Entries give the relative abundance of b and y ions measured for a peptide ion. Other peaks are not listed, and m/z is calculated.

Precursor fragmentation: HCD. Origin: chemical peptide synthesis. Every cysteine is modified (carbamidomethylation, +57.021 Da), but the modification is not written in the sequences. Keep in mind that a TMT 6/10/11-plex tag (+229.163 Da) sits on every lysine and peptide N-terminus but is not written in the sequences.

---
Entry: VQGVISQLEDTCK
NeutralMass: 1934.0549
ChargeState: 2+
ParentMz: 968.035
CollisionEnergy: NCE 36
x: [613.387,637.354,329.239,514.319,726.471,457.297,1209.598,376.276,752.381,536.306,1322.682,881.424,994.508,1298.715,941.562,813.503,1478.772,1054.646,1606.831,1183.688,1122.566,1421.751,1399.763,1559.794]
I: [1.000,0.990,0.800,0.630,0.560,0.550,0.520,0.420,0.390,0.340,0.330,0.310,0.310,0.300,0.270,0.250,0.180,0.150,0.150,0.140,0.110,0.050,0.040,0.030]
ann: ["b4","y3","b1","b3","b5","b2","y8","y1","y4","y2","y9","y5","y6","b10","b7","b6","y11","b8","y12","b9","y7","y10","b11","b12"]

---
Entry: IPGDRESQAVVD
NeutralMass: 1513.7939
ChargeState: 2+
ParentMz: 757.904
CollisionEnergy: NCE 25
x: [691.385,343.254,641.851,1172.554,612.355,903.453,592.317,233.113,556.799,449.253,586.781,1282.695,492.769,1183.627]
I: [1.000,0.930,0.580,0.510,0.150,0.090,0.070,0.050,0.040,0.030,0.030,0.020,0.010,0.010]
ann: ["b11++","b1","b10++","y11","b4","y8","b9++","y2","b8++","b6++","y11++","b10","b7++","b9"]

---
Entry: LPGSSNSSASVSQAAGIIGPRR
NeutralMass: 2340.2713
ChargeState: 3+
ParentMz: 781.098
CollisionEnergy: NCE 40
x: [1000.019,343.254,175.119,671.393,584.361,1117.569,785.435,951.493,1030.537,1125.649,872.468,497.328,959.500,563.328,839.521,910.558,485.294,598.378,656.378,778.929,691.897,922.982,1084.087,768.484,1038.617,1311.749,455.783,612.862,243.151,331.220,384.746,420.264,735.413,879.466,1303.669,1382.786,299.693,519.812]
I: [1.000,0.860,0.540,0.220,0.190,0.190,0.180,0.170,0.150,0.150,0.140,0.130,0.120,0.110,0.110,0.110,0.100,0.090,0.080,0.080,0.070,0.070,0.070,0.060,0.060,0.060,0.050,0.050,0.040,0.040,0.040,0.040,0.040,0.040,0.040,0.040,0.030,0.030]
ann: ["y21++","b1","y1","b5","b4","b10","b6","y20++","b9","y11","b7","b3","b8","y11++","y8","y9","y4","y5","y13++","y16++","y14++","y19++","b21++","y7","y10","y13","y9++","y12++","y4++","y2","y7++","y8++","y15++","y18++","b12","y14","y5++","y10++"]

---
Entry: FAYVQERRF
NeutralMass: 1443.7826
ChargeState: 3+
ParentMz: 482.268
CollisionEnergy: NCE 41
x: [448.276,611.339,377.239,239.648,534.783,322.187,710.407,834.458,478.288,562.309,607.331,1068.558,166.086]
I: [1.000,0.570,0.420,0.080,0.080,0.070,0.060,0.050,0.030,0.030,0.030,0.030,0.020]
ann: ["b2","b3","b1","y3++","y8++","y2","b4","y6","y3","b7++","y4","y8","y1"]